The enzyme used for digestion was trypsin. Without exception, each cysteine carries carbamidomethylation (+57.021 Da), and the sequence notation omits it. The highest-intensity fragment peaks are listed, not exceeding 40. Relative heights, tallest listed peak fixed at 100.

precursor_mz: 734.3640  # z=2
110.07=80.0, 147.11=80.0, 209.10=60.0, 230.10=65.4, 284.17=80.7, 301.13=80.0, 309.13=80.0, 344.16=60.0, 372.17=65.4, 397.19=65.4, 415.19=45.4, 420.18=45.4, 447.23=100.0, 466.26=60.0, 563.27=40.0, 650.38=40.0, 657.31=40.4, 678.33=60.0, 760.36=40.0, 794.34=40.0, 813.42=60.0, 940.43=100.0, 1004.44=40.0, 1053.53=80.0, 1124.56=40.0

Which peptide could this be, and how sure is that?
NTQALGLDAHYHK
Conf.: probable, 95%

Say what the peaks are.
447.23 y3; 284.17 y2; 110.07 H immonium; 147.11 y1; 1053.53 y9; 397.19 b4-H2O; 344.16 b3; 813.42 b8; 415.19 b4

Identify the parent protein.
Uncharacterized protein (CV728_05130, A0A518YFU1, Helicobacter pylori), residues 479 to 491; the same sequence is also encoded elsewhere (other genes: 6).

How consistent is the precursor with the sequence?
Calculation gives m/z 734.3706, hence an error of -9.0 ppm.

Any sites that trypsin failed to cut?
No, none.